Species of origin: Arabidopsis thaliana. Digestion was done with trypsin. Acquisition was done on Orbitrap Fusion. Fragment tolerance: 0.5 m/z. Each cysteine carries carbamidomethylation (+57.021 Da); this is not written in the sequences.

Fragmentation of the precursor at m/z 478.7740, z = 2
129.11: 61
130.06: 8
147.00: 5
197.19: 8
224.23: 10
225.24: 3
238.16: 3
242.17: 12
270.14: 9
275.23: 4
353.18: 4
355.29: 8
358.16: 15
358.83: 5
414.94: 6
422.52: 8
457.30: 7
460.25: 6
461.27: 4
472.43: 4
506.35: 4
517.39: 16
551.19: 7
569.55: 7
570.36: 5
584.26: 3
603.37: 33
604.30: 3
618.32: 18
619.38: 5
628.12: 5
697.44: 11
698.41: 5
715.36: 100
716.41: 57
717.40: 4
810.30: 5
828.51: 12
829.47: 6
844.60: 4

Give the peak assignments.
ion	m/z
y(1) +K	147.00
y(4) +PSE	460.25
y(5) +G	517.39
y(6) +T	618.32
y(7) +P	715.36
y(7)++	358.16
y(8) +L	828.51
b(2) +KL	242.17
y(1)-H2O	129.11
y(7)-H2O	697.44
b(2)-H2O	224.23
y(6) iso1	619.38
y(7) iso1	716.41
y(8) iso1	829.47

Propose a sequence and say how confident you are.
KLPTGPSEK (99%)

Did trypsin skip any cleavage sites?
The missed-cleavage count is 1, with no cut after K1.

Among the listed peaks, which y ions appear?
y1, y4, y5, y6, y7 and y8.

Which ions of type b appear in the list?
b2.